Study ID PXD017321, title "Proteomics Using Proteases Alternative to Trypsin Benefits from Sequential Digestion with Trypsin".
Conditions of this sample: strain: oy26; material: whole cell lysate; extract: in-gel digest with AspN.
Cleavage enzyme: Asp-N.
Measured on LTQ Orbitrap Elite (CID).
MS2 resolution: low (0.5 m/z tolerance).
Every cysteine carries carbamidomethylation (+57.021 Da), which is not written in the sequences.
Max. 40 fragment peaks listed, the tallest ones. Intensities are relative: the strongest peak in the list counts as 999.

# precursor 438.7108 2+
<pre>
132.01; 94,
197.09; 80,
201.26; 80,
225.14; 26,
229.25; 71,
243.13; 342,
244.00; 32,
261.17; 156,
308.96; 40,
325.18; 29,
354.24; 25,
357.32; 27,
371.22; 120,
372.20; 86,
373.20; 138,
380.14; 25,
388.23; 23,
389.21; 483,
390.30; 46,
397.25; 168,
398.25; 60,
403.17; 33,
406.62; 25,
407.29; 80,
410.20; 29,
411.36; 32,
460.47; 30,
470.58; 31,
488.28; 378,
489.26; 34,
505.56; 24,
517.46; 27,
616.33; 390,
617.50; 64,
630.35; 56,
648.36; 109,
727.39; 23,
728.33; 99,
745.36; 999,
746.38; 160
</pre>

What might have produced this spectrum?
DLCVQEL (secure)

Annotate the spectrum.
  132.01 y1
  201.26 a2
  229.25 b2
  243.13 y2-18
  261.17 y2
  371.22 b3-18 or y3-18
  389.21 y3 or b3
  488.28 y4
  489.26 y4 M+1
  616.33 b5
  617.50 b5 M+1
  630.35 y5-18
  648.36 y5
  727.39 b6-18
  728.33 b6-17
  745.36 b6
  746.38 b6 M+1

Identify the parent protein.
Eukaryotic translation initiation factor 3 subunit B (SPAC25G10.08, Q10425), residues 105 to 111.

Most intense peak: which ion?
At m/z 745.36 the ion is b6, which denotes the first 6 residues (DLCVQE), charge 1+.

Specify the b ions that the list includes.
b2, b5 and b6.